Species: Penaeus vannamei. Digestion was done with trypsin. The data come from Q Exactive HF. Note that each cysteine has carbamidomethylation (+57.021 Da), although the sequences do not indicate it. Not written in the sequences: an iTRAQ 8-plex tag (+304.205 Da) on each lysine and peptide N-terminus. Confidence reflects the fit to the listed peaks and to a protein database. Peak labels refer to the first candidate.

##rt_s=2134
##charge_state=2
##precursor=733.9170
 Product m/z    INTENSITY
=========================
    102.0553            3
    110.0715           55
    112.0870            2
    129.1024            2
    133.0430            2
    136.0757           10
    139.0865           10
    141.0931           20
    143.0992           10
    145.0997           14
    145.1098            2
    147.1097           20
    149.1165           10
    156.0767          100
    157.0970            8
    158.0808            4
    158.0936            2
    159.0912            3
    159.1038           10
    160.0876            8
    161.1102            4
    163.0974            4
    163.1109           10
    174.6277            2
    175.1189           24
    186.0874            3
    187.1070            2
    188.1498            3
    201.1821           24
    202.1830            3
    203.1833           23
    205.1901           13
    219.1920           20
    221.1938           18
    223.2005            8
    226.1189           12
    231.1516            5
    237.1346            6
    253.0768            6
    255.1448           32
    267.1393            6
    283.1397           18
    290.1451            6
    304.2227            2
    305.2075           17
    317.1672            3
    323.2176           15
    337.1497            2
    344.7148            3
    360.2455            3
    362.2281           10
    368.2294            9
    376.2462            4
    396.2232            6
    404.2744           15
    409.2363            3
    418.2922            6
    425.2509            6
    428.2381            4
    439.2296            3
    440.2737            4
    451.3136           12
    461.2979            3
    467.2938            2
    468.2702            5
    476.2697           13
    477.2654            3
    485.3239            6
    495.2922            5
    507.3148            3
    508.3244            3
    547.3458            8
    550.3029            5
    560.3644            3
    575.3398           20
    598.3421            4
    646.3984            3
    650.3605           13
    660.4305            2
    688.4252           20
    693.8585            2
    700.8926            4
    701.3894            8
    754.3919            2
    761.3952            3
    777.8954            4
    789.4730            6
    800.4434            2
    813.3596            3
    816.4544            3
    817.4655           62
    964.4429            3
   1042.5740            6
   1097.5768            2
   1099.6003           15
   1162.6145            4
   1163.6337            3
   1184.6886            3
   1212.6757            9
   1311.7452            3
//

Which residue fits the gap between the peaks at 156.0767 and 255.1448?
The two peaks differ by 99.0681; this matches valine (V), residue mass 99.0684.

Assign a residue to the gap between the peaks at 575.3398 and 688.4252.
The observed gap, 113.0854, agrees with the residue mass of leucine or isoleucine (L/I), 113.0841.

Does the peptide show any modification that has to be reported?
No, there is none to report.

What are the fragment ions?
y1+ at 156.08; y2+ at 255.14; y3+ at 368.23; y4+ at 425.25; y6+ at 650.36; b1+ at 362.23; b2+ at 476.27; b3+ at 575.34; b4+ at 688.43; b5+ at 817.47; b7+ at 1042.57; b8+ at 1099.60; b9+ at 1212.68; b10+ at 1311.75; y2-H2O+ at 237.13; y6-NH3++ at 317.17; y7-H2O+ at 761.40; b5-NH3+ at 800.44; a3+ at 547.35; a4+ at 660.43; a5+ at 789.47; a9+ at 1184.69; QG internal at 186.09; PQ internal at 226.12; PQG internal at 283.14; PQGI internal at 396.22; PQGIV internal at 495.29; immonium E at 102.06; immonium H at 110.07

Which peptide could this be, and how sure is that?
GNVLEPQGIVH (prob. 0.99)

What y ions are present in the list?
y1, y2, y3, y4 and y6.

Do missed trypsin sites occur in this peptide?
No site was missed.